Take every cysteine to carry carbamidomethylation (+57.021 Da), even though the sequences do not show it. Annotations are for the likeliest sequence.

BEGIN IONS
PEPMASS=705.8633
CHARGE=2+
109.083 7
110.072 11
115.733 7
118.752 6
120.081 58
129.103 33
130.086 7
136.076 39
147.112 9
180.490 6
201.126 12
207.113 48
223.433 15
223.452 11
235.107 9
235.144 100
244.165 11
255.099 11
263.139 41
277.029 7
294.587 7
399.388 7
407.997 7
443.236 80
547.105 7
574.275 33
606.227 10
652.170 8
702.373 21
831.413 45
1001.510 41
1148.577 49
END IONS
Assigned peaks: 443.24: y4 | 574.28: y5 | 702.37: y6 | 831.41: y7 | 1001.51: y9 | 1148.58: y10 | 263.14: b2 | 235.14: a2 | 120.08: imm. F | 136.08: imm. Y
Possible peptides:
#1 YVFGIEKMPGNR [0.99]
Molecular formula: C64H99N17O17S | Calculated mass: 1409.7126 Da | Cleavages seen: 6 of 11 | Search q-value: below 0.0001 | Protein: Putative beta-lactamase domain protein (NVIE_022830, A0A060HIZ0) | Position in protein: 308-319 | Taxon: Nitrososphaera viennensis | Order not fixed by the main ion series: Y1-V2, G4-I5, P9-R12

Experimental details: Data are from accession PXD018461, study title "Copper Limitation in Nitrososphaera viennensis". The sample material stems from Nitrososphaera viennensis EN76. Conditions of this sample: strain: EN76; material: cells; treatment: copper limitation (TETA chelator); time: 13 days; extract: TRIzol protein extract. Proteins were cut into peptides with trypsin. These spectra were measured on Q Exactive Plus. Fragment peaks have been charge-reduced to 1+ wherever their charge could be determined.